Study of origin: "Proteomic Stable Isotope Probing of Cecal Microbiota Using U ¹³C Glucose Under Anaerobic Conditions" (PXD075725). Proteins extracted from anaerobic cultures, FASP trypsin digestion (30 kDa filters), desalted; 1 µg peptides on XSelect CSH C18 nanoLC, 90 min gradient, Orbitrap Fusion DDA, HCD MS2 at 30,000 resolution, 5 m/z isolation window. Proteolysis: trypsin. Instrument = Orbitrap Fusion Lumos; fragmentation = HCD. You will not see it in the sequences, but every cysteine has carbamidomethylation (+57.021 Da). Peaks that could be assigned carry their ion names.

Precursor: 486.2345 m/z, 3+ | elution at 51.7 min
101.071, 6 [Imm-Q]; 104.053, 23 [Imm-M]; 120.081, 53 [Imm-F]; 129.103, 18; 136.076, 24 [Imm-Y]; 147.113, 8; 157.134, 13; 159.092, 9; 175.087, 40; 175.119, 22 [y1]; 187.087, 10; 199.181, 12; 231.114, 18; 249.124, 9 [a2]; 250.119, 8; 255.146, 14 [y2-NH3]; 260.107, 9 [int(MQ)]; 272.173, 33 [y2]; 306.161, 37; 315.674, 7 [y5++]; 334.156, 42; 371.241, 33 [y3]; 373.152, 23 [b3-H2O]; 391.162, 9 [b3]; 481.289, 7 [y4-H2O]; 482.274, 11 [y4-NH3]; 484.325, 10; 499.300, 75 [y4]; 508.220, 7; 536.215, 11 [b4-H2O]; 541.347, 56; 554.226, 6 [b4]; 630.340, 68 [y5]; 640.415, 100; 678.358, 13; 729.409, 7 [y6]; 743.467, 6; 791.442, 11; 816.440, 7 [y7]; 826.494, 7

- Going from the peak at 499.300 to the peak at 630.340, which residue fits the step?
  gap=131.040; residue=methionine (M); residue mass=131.040

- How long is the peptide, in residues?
  Its length is 12 residues.

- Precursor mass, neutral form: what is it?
  The calculation (m/z − 1.00728) × 3 returns 1455.682 Da.

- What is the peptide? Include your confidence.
  EFNYSSVMQVPR
Chance of being right: 0.99

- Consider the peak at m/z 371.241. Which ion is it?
  m/z 371.241 represents y3, namely the last 3 residues (VPR), charge 1+.

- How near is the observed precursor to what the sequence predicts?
  Calculated m/z 486.2345 implies an error of 0.0 ppm.